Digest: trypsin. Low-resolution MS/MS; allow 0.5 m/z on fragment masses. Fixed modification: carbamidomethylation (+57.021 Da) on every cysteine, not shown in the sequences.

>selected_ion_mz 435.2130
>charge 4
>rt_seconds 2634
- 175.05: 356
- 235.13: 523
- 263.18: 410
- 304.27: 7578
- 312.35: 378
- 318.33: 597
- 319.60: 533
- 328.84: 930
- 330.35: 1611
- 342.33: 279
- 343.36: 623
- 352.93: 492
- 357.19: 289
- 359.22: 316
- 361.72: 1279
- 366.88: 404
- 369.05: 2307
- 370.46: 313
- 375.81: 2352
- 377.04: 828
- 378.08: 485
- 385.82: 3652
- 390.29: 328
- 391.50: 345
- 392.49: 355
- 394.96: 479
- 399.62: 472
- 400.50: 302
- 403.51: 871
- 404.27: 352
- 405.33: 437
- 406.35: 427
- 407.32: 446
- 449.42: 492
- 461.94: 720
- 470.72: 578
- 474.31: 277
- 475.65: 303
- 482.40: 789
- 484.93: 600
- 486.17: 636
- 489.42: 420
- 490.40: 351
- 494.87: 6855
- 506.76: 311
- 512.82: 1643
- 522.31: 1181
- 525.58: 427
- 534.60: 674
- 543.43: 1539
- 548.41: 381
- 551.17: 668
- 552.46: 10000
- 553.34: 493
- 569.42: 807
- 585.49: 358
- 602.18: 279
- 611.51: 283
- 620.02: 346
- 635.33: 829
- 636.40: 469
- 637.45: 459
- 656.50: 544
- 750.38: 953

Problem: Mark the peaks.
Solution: y4 at 482.40; y5 +S at 569.42; y6^2 +S at 328.84; y7^2 +N at 385.82; y9^2 +FA at 494.87; y9^3 at 330.35; y10^2 +D at 552.46; y13^3 +RYI at 512.82; b3 +SDR at 359.22; b4 +Y at 522.31; b5 +I at 635.33; b6 +D at 750.38; b6^2 at 375.81; y10-18^2 at 543.43

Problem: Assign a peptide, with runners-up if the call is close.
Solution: SDRYIDFANSSIGHR, high

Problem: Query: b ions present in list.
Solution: b3, b4, b5 and b6.

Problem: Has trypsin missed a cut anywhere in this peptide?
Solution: 1, located after R3.

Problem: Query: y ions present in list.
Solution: y4, y5, y6, y7, y9, y10 and y13.